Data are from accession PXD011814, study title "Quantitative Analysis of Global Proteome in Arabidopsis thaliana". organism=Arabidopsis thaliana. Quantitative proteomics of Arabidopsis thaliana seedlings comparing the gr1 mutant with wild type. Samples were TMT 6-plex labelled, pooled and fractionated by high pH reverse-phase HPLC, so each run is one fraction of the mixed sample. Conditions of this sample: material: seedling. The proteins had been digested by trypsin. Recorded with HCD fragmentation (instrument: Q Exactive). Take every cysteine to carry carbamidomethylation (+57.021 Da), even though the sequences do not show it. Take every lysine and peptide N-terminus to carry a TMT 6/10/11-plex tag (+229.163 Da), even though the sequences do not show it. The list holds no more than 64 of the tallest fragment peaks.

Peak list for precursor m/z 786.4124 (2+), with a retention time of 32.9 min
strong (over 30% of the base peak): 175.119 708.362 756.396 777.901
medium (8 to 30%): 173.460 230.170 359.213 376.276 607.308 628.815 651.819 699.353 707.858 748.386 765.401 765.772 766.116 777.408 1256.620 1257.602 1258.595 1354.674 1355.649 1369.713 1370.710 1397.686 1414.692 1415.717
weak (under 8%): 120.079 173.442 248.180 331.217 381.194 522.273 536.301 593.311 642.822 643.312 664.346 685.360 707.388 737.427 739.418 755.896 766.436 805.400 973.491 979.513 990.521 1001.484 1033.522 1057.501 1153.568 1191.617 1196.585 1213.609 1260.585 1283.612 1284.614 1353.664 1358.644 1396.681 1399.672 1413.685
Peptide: unassigned